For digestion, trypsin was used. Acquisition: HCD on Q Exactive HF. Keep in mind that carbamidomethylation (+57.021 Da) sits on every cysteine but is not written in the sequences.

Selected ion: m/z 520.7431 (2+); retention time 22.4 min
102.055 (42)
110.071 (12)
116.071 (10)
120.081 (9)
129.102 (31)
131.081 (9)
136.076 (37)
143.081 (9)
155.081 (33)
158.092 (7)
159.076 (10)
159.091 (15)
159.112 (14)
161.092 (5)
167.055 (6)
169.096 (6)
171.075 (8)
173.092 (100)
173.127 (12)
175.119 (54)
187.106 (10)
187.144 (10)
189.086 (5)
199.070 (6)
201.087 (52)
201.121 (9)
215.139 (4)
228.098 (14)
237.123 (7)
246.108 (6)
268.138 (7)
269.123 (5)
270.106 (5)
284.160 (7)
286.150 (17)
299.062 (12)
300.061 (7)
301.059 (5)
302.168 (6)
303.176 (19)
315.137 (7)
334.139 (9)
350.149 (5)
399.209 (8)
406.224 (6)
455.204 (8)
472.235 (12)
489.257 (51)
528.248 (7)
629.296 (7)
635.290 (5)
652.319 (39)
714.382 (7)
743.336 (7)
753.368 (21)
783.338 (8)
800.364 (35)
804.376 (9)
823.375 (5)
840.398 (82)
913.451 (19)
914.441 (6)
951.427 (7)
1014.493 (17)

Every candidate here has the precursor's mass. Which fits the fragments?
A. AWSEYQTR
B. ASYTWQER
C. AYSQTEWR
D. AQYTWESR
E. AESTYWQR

The answer is E, AESTYWQR.

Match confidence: 0.99
What each peak is: 102.055: imm. E, 136.076: imm. Y, 158.092: y1-NH3, 159.091: imm. W, 161.092: internal ST-CO, 171.075: internal ST-H2O, 173.092: a2, 175.119: y1, 189.086: internal ST, 201.087: b2, 270.106: b3-H2O, 286.150: y2-NH3, 303.176: y2, 350.149: internal YW, 489.257: y3, 635.290: y4-NH3, 652.319: y4, 753.368: y5, 823.375: y6-NH3, 840.398: y6, 951.427: y7-H2O
Probably co-isolated: VSSASLTLGNTESHR, charge 3, m/z 520.26; its peaks: 187.106: b2, 399.209: y3, 528.248: y4, 629.296: y5, 743.336: y6, 800.364: y7, 913.451: y8, 1014.493: y9